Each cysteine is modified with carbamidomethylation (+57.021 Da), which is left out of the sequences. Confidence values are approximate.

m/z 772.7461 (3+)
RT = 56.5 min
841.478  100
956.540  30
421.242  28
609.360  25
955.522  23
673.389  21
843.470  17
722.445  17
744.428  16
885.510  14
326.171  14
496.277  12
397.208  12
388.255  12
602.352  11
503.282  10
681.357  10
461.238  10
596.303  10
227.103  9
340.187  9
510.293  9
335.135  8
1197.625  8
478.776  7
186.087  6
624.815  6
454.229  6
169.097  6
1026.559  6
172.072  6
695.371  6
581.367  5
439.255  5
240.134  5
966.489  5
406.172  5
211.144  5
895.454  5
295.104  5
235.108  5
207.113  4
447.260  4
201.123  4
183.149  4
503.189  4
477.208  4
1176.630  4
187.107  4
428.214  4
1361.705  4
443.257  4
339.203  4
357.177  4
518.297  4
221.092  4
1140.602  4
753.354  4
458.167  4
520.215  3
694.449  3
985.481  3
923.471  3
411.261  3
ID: LPEVAVLYAYGNANPAAVDAAVK (high, 98%)
Elemental formula: C106H166N26O32
Theoretical neutral mass: 2315.2161 Da
Precursor error: +0.1 ppm
Explained intensity: 80%
Backbone bonds with an ion: 18 of 22
Observed mass: 2315.216 Da
Order not shown by the fragments: L1-P2, A20-K23
Peak assignments:
y4 388.255
y5 503.282
y6 602.352
y7 673.389
y8 744.428
y9 841.478
y9^2+ 421.242
y10 955.522
y11 1026.559
y12 1140.602
y13 1197.625
b2 211.144
b3 340.187
b4 439.255
b5 510.293
b6 609.360
b7 722.445
b8 885.510
b9 956.540
b11 1176.630
b13 1361.705
y18-NH3^2+ 895.454
a2 183.149
a4 411.261
a6 581.367
a7 694.449
internal PA 169.097
internal GN 172.072
internal NA 186.087
internal YA-CO 207.113
internal YG 221.092
internal PE 227.103
internal YA 235.108
internal PAA 240.134
internal PEV 326.171
internal YGN 335.135
internal PAAV 339.203
internal AAVD 357.177
internal PEVA 397.208
internal AYGN 406.172
internal AVLY 447.260
internal PAAVD 454.229
internal PEVAV 496.277

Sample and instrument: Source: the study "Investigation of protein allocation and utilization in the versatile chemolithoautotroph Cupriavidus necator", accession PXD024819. The analysed material came from Cupriavidus necator H16. Recorded for this sample: strain: H16 (DSM 428); genome: GCA_000009285.2; material: whole cells; setting: chemostat steady state; medium: minimal medium, ammonium limitation (fructose carbon source); dilution rate: 0.20 per hour. enzyme=trypsin. The mass spectrometer used was Q Exactive HF, with HCD as the fragmentation method.